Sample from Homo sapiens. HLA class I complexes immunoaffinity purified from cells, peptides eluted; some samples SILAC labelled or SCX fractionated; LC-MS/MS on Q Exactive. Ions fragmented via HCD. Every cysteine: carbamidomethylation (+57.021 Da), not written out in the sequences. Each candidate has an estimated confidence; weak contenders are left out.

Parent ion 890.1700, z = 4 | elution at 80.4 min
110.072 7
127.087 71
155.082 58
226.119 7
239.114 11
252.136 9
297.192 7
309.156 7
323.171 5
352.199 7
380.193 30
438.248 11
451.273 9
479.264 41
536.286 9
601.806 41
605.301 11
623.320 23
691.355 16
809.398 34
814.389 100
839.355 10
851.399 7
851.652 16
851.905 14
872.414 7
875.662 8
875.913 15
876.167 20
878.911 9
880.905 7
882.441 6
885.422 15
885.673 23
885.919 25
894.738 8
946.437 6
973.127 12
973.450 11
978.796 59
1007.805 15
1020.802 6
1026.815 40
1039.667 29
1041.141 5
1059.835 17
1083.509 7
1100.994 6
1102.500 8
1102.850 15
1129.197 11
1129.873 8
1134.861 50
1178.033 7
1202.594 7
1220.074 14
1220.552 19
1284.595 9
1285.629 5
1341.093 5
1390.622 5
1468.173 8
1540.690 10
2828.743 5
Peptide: GPPGAVGSPGVN[+0.9840]GAPGEAGRDGNPGNDGPPGRDGQPGHK, 65% or GPPGAVGSPGVNGAPGEAGRDGNPGNDGPPGRDGQPGHK isolated at M+1, 15%
Measured neutral mass: 3556.651 Da
Ions assigned (best match):
110.072 7 imm H
127.087 71 a2
155.082 58 b2
226.119 7 internal PGA
239.114 11 ?
252.136 9 b3
297.192 7 ?
309.156 7 b4
323.171 5 internal PPGA
352.199 7 a5
380.193 30 b5
438.248 11 y4
451.273 9 ?
479.264 41 b6
536.286 9 b7
601.806 41 y12++
605.301 11 b8-H2O
623.320 23 b8
691.355 16 ?
809.398 34 ?
814.389 100 ?
839.355 10 ?
851.399 7 ?
851.652 16 y37++++
851.905 14 y37++++ iso1
872.414 7 ?
875.662 8 ?
875.913 15 y38++++
876.167 20 y38++++ iso1
878.911 9 y18++
880.905 7 ?
882.441 6 ?
885.422 15 ?
885.673 23 precursor-H2O++++
885.919 25 precursor-NH3++++
894.738 8 y28+++
946.437 6 ?
973.127 12 ?
973.450 11 ?
978.796 59 ?
1007.805 15 ?
1020.802 6 ?
1026.815 40 ?
1039.667 29 ?
1041.141 5 ?
1059.835 17 ?
1083.509 7 ?
1100.994 6 ?
1102.500 8 ?
1102.850 15 y36+++
1129.197 11 ?
1129.873 8 ?
1134.861 50 ?
1178.033 7 ?
1202.594 7 y12
1220.074 14 y25++
1220.552 19 ?
1284.595 9 ?
1285.629 5 ?
1341.093 5 ?
1390.622 5 ?
1468.173 8 b33++
1540.690 10 ?
2828.743 5 ?